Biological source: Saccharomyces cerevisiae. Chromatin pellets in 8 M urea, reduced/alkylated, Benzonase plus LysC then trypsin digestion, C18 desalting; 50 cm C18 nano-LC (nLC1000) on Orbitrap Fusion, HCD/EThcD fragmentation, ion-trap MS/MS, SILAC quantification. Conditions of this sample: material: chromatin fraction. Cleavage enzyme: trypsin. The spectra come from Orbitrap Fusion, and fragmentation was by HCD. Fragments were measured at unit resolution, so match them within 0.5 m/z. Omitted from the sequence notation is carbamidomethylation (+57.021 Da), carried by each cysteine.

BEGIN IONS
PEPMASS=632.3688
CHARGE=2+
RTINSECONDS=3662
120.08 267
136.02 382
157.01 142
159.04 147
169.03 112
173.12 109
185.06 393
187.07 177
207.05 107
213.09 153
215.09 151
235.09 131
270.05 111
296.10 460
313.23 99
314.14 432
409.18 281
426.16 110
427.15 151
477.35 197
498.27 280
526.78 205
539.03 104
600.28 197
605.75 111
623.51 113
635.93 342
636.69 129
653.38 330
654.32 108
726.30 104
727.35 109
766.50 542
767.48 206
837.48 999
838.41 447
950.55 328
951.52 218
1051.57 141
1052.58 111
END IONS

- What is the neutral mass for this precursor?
  It comes to 1262.723 Da, via (m/z − 1.00728) × 2.

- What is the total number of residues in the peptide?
  11 amino acid residues.

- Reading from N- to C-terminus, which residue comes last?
  R = arginine.

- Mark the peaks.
  185.06: y1 or a2 | 213.09: b2 | 296.10: b3-H2O | 313.23: y2 | 314.14: b3 | 409.18: b4-H2O or y3-NH3 | 426.16: y3 | 427.15: b4 | 498.27: b5 | 526.78: y9^2+ | 623.51: precursor-H2O^2+ | 653.38: y5 | 654.32: y5 isotope | 766.50: y6 | 767.48: y6 isotope | 837.48: y7 | 950.55: y8 | 1051.57: y9 | 1052.58: y9 isotope

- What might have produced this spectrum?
  DPTLAINLLQR[Label:13C(6)15N(4)]
Probability: 99%

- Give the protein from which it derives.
  Phosphatidylinositol 4-kinase STT4 (STT4, P37297), residues 1366 to 1376.